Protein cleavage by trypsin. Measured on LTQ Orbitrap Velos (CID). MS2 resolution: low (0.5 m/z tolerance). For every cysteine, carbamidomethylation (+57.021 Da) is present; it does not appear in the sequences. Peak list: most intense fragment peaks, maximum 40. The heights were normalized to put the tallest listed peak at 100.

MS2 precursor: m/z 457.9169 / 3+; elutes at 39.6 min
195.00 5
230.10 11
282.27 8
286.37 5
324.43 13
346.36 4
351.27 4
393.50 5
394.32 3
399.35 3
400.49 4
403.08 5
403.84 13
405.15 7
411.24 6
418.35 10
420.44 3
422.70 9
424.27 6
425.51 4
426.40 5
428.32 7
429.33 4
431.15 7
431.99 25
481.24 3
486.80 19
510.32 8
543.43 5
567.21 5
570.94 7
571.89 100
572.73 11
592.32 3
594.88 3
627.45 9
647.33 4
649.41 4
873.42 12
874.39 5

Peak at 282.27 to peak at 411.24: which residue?
The match is glutamate (E): gap 128.97, residue mass 129.04.

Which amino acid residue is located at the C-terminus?
R, arginine.

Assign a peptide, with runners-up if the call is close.
- TQGLVPEHVETR[Label:13C(6)], very high

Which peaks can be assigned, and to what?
{"571.89": "y10²⁺", "431.99": "b8²⁺", "486.80": "y8²⁺", "324.43": "y5²⁺", "873.42": "y7", "230.10": "b2", "422.70": "b8-H2O²⁺", "282.27": "y2", "510.32": "y4", "411.24": "y3", "543.43": "y9²⁺", "874.39": "y7+i", "647.33": "y5"}

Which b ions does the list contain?
b2 and b8.

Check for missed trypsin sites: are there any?
No.

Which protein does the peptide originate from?
Fer-1-like protein 5 (FER1L5, A0AVI2), residues 1667 to 1678 (shared; other genes: 1).

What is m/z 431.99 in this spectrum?
The peak at m/z 431.99 is the ion b8²⁺, which here means the first 8 residues (TQGLVPEH), charge 2+.